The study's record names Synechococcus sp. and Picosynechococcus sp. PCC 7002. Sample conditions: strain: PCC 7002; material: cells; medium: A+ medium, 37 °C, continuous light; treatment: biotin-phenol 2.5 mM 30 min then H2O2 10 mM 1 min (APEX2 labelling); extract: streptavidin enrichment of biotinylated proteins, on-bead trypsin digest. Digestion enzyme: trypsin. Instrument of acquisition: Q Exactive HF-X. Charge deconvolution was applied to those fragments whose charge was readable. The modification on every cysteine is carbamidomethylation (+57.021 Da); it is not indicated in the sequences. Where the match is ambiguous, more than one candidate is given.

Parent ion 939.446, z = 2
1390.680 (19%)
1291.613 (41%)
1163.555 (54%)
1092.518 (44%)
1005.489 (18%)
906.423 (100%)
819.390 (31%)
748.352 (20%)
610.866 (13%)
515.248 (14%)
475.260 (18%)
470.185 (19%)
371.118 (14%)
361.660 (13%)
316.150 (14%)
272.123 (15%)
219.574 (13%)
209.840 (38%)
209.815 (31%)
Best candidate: GDVSEVQASVSAGTDNVSR
Confidence: 0.99
Modified residues: none; Bond coverage: 10 of 18; Neutral mass: 1876.877 Da; Residues whose order the peaks leave open: G1-V3, S4-E5, G13-D15, N16-R19
Fragment annotation:
m/z 906.423: y(9)
m/z 1163.555: y(12)
m/z 1092.518: y(11)
m/z 1291.613: y(13)
m/z 819.390: y(8)
m/z 748.352: y(7)
m/z 1390.680: y(14)
m/z 470.185: b(5)-H2O
m/z 1005.489: y(10)
m/z 475.260: y(4)
m/z 272.123: b(3)
m/z 316.150: int(VSE)